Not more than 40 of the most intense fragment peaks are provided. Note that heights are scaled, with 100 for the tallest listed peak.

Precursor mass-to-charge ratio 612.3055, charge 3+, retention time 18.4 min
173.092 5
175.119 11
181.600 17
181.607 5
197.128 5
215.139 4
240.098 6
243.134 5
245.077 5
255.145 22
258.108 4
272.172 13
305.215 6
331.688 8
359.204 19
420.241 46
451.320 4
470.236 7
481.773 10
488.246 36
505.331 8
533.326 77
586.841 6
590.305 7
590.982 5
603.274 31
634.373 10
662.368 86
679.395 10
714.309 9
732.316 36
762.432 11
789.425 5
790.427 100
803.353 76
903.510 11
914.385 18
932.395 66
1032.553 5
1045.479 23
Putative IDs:
1) [+304.2071]-DLEQLEAEDESPR 0.99
Mods: a TMTpro tag on the N-terminus; Theoretical neutral mass: 1833.8917 Da; Precursor mass error: +1.6 ppm; Intensity explained: 90%; Cleavages seen: 12 of 12; Organism: Mus musculus; Precursor neutral mass: 1833.895 Da
Identified fragments: y1 at 175.119; y2 at 272.172; y3 at 359.204; y4 at 488.246; y5 at 603.274; y6 at 732.316; y7 at 803.353; y8 at 932.395; y9 at 1045.479; b1 at 420.241; b2 at 533.326; b3 at 662.368; b4 at 790.427; b5 at 903.510; b6 at 1032.553; y2-17 at 255.145; y4-18 at 470.236; y6-18 at 714.309; y8-18 at 914.385; a2 at 505.331; a3 at 634.373; a4 at 762.432; internal-LE-28 at 215.139; internal-EQ-18 at 240.098; internal-LE at 243.134; internal-ED at 245.077; internal-EQ at 258.108; tag ion at 305.215

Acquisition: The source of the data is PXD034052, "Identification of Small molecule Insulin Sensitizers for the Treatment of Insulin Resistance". Species sampled: Mus musculus. Experimental condition: multiplex: pooled TMTpro-16plex channels of mixed experimental conditions. Peptides were generated by digestion with trypsin. Fragmentation was carried out by HCD, with Orbitrap Eclipse as the instrument.